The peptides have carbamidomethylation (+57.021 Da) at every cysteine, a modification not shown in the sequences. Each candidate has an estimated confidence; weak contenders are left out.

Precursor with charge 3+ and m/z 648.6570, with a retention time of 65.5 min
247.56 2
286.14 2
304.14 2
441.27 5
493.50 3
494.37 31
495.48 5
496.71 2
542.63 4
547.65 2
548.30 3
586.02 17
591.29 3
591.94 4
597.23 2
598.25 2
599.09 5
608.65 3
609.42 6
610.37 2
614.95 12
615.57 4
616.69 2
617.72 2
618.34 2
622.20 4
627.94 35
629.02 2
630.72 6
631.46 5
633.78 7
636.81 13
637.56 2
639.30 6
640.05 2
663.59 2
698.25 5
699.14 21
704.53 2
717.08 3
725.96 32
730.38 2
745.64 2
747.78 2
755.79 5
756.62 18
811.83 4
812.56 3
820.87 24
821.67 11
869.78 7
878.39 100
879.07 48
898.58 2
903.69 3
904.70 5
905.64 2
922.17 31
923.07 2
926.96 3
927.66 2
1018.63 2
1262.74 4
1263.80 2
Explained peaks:
  878.39 y14²⁺
  725.96 b12²⁺
  922.17 y15²⁺
  494.37 y4
  820.87 y13²⁺
  699.14 y11²⁺
  756.62 y12²⁺
  586.02 y14³⁺
  614.95 y15³⁺
  609.42 y5
  441.27 y7²⁺
  495.48 y4 13C
  599.09 y9²⁺
  548.30 b5
  304.14 b3
  663.59 y10²⁺
  610.37 y5 13C
  286.14 b3-H2O
Top hit: TSDEDAEWEK[Label:13C(6)15N(2)]K[Label:13C(6)15N(2)]DPLVR[Label:13C(6)15N(4)]
Match confidence: very high
Calculated monoisotopic mass: 1942.9483 Da | Error: +0.5 ppm | Matched intensity: 57% | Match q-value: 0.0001 | Measured neutral mass: 1942.949 Da | Order not shown by the fragments: W8-E9, P13-R16

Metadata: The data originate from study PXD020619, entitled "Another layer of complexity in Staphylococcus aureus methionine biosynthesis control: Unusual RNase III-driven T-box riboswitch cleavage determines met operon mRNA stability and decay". The sample analysed here came from Staphylococcus aureus subsp. aureus str. Newman. Cleaved with trypsin. Fragmentation | CID. MS2 resolution: low (0.5 m/z tolerance).